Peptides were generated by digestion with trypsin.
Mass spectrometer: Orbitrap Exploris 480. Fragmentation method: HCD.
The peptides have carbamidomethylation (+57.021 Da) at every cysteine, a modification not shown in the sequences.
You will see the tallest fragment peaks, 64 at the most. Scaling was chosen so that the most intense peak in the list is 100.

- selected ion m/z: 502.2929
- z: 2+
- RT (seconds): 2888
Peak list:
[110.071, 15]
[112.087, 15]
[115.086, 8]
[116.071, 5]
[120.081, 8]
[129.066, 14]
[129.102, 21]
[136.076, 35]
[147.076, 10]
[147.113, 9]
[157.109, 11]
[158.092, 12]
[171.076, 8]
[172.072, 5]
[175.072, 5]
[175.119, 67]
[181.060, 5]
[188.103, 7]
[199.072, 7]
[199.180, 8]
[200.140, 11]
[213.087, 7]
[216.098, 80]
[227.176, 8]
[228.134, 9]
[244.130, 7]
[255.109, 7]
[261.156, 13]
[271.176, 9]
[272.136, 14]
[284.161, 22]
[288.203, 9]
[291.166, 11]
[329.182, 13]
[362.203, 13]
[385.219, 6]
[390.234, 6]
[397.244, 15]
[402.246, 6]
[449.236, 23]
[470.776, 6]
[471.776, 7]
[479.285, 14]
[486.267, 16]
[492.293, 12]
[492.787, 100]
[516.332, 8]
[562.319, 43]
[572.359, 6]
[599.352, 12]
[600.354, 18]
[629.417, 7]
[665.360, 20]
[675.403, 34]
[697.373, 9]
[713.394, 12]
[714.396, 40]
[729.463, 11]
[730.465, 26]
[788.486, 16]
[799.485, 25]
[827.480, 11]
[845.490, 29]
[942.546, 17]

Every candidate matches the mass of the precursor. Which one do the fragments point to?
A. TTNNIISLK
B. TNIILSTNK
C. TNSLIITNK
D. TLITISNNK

B, namely TNIILSTNK.

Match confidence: confident
Peak identities: y1-H2O 129.102, y1 147.113, a2 188.103, b2-NH3 199.072, b2 216.098, y2-NH3 244.130, y2 261.156, b3 329.182, y3 362.203, y4 449.236, y5 562.319, y6 675.403, y7 788.486
Apparently also in the isolation window: RDTLINIR (2+), giving y1 175.119, b2 272.136, y2 288.203, y3 402.246, b4 486.267, b5 599.352, b6 713.394, y6 729.463